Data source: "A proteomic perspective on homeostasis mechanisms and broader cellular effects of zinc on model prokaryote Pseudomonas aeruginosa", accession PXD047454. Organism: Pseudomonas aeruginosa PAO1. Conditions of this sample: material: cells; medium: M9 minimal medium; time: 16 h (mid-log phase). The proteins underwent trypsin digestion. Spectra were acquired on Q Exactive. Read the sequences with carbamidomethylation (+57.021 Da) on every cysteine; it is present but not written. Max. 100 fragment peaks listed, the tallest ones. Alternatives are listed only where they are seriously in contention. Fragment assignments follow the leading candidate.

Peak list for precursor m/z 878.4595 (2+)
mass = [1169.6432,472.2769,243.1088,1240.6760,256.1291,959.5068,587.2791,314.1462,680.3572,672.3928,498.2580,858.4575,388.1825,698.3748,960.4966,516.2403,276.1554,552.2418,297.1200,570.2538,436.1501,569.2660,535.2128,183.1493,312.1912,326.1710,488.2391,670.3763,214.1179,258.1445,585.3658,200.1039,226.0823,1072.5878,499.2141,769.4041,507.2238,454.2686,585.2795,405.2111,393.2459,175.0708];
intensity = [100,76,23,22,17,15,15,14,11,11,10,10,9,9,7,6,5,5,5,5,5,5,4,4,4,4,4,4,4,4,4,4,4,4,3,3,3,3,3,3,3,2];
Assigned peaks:
276.1554  y2 +EK
472.2769  y4 +PV
585.3658  y5 +L
672.3928  y6 +S
858.4575  y8 +GE
959.5068  y9 +T
1072.5878  y10 +I
1169.6432  y11 +P
1240.6760  y12 +A
175.0708  b2 +SS
388.1825  b4 +VN
516.2403  b5 +Q
587.2791  b6 +A
258.1445  y2-H2O
454.2686  y4-H2O
256.1291  b3-H2O
499.2141  b5-NH3
569.2660  b6-H2O
570.2538  b6-NH3
200.1039  int(QA)
214.1179  int(VN)
243.1088  int(NQ)
312.1912  int(PIT)
314.1462  int(NQA)
326.1710  int(PVE)
498.2580  int(PITGE)
Putative peptide: SSVNQAPITGESLPVEK, 99%
PTMs: none; Theoretical neutral mass: 1754.9050 Da; Error: -0.3 ppm; Share of listed intensity explained: 83%; Backbone bonds with an ion: 11 of 16; From protein: P-type Zn(2+) transporter (PA3690, Q9HXV0); Residues the ladder does not order: V3-N4, G10-E11, P14-V15, E16-K17